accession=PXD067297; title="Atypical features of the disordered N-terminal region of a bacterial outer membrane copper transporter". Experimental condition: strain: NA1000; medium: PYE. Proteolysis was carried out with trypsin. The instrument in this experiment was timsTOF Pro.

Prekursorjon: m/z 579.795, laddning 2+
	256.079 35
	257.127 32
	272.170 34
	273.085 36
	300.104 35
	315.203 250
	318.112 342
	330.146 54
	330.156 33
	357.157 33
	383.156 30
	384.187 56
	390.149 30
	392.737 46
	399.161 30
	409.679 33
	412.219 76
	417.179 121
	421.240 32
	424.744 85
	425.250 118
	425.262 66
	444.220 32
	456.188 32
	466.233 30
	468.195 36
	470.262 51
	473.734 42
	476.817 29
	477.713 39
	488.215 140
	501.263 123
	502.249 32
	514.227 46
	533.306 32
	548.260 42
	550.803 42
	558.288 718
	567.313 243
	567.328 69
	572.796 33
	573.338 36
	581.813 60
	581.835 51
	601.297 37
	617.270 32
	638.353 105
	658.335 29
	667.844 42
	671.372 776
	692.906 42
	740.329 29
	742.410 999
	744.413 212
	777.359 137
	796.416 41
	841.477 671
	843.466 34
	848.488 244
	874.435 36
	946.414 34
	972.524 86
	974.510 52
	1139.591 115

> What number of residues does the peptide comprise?
12 residues long.

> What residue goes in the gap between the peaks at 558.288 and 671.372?
Observed difference: 113.084. Matching residue: leucine or isoleucine (L/I). Residue mass: 113.084.

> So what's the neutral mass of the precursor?
The expression (m/z − 1.00728) × 2 evaluates to 1157.575 Da.

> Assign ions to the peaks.
315.203 (y3 +PAK), 501.263 (y5 +AD), 558.288 (y6 +G), 671.372 (y7 +L), 742.410 (y8 +A), 841.477 (y9 +V), 421.240 (y9++), 972.524 (y10 +M), 318.112 (b3 +DAM), 417.179 (b4 +V), 488.215 (b5 +A), 601.297 (b6 +L), 658.335 (b7 +G), 412.219 (y4-H2O), 300.104 (b3-H2O)

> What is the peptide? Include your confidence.
DAMVALGADPAK
ID confidence: secure

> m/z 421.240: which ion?
At m/z 421.240: y9++, corresponding to the last 9 residues (VALGADPAK), charge 2+.

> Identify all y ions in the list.
y3, y5, y6, y7, y8, y9 and y10.